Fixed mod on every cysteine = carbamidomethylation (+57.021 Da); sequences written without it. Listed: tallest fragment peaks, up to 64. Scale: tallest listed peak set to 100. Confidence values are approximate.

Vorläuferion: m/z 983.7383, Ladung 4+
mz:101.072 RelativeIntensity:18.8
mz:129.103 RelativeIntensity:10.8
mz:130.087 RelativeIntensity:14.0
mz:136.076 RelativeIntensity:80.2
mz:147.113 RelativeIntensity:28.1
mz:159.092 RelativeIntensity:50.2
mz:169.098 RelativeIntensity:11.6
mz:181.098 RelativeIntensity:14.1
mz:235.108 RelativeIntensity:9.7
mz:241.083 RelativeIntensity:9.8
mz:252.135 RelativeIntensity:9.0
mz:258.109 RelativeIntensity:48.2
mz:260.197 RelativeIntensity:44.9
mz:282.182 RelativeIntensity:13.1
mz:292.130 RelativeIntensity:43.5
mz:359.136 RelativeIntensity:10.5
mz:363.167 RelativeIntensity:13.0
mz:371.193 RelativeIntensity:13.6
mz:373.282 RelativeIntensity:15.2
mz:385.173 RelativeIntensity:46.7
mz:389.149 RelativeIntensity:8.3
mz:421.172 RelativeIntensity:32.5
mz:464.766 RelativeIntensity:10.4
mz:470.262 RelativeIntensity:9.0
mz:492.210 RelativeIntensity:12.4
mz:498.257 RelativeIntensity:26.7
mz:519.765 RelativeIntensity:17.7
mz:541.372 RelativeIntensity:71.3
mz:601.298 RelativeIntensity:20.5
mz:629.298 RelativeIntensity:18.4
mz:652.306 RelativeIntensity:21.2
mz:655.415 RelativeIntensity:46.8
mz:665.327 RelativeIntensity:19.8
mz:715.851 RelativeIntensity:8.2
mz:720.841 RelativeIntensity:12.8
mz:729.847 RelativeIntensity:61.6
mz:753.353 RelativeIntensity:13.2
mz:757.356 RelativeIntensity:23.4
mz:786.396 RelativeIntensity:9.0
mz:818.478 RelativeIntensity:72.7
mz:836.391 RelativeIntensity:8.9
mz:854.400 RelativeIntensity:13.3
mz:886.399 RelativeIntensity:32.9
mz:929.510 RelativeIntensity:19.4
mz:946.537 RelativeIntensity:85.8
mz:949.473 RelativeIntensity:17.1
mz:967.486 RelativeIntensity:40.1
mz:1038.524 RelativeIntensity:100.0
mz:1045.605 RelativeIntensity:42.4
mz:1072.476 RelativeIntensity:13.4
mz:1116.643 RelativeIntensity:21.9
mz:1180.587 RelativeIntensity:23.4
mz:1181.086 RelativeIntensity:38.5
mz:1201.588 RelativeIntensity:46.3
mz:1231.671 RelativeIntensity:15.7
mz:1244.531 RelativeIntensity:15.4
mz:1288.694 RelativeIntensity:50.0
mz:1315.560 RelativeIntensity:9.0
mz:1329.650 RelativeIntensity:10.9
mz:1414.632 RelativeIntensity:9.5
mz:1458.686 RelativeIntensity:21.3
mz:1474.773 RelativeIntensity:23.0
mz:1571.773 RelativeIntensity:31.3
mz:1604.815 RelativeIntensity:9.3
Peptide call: GGASEHITTLAYQELPTADLMQEWGDAVQYNPAIIK at M+1
Chance of being right: 0.90
Mods: none
Molecular formula: C175H268N44O57S
Explained intensity: 90%
Backbone bonds with an ion: 21 of 35
From protein: Complement component C8 beta chain (C8B, P07358)
Species: Homo sapiens
Precursor neutral mass: 3930.924 Da (M+1 peak)
Order taken from the database: G1-I7, P16-E23, P32-A33
Identified fragments:
101.072,imm Q
129.103,y1-H2O+
130.087,y1-NH3+
136.076,imm Y
147.113,y1+
159.092,imm W
169.098,int PA
235.108,int AY
258.109,int QE
260.197,y2+
282.182,int PAI
292.130,int YQ
359.136,int WGD
363.167,int AYQ
371.193,int QEL
373.282,y3+
385.173,int PTAD
389.149,int MQE
421.172,int YQE
492.210,int AYQE
498.257,int PTADL
519.765,b11++
541.372,y5+
601.298,b12++
629.298,int PTADLM
652.306,b7+
655.415,y6+
665.327,b13++
720.841,b14-H2O++
729.847,b14++
753.353,b8+
786.396,b15++
818.478,y7+
836.391,b9-H2O+
854.400,b9+
929.510,y8-NH3+
946.537,y8+
949.473,b10-H2O+
967.486,b10+
1038.524,b11+
1045.605,y9+
1116.643,y10+
1180.587,y21++
1181.086,y21++ isotope
1201.588,b12+
1231.671,y11+
1288.694,y12+
1329.650,b13+
1458.686,b14+
1474.773,y13+
1571.773,b15+

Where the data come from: The sample was obtained from Homo sapiens. Sample conditions: material: kidney tissue; method: LC-MS/MS, Q Exactive HF. Digestion of the proteins employed trypsin. The method of fragmentation was HCD.